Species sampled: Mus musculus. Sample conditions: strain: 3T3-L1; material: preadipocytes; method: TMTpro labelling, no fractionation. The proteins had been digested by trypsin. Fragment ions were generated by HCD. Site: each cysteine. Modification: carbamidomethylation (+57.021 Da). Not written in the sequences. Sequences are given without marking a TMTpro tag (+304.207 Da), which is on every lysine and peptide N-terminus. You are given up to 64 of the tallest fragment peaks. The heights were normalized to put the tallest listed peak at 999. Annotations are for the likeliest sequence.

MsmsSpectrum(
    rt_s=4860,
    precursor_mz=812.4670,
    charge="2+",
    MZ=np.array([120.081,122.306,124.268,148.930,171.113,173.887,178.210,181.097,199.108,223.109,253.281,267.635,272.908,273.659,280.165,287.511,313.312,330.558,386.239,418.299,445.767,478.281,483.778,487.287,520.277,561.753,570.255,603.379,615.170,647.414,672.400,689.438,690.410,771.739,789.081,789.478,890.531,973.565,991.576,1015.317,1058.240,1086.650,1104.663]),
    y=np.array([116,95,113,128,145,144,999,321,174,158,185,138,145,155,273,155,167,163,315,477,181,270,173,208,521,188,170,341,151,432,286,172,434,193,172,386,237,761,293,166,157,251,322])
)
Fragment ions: 223.109 [y2+ +GF], 520.277 [y5+ +PTV], 418.299 [b1+ +L], 603.379 [b3+ +GQ], 690.410 [b4+ +S], 789.478 [b5+ +V], 890.531 [b6+ +T], 991.576 [b7+ +T], 1104.663 [b8+ +I], 672.400 [b4-H2O+], 973.565 [b7-H2O+], 1086.650 [b8-H2O+], 171.113 [internal-PT-CO], 181.097 [internal-PT-H2O], 199.108 [internal-PT], 120.081 [Imm-F]
Proposed peptide: LGQSVTTIPTVGF
Probability: 0.99
Other contenders: none
PTMs: only the fixed ones
Elemental formula: C68[13C]7H123N15[15N]2O22
Mass error: -0.6 ppm
Matched intensity: 47%
Cleavages seen: 8 of 12
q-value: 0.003
Protein: ADP-ribosylation factor 6 (Arf6, P62331)
Neutral mass: 1622.919 Da
Termini: one end was not made by the enzyme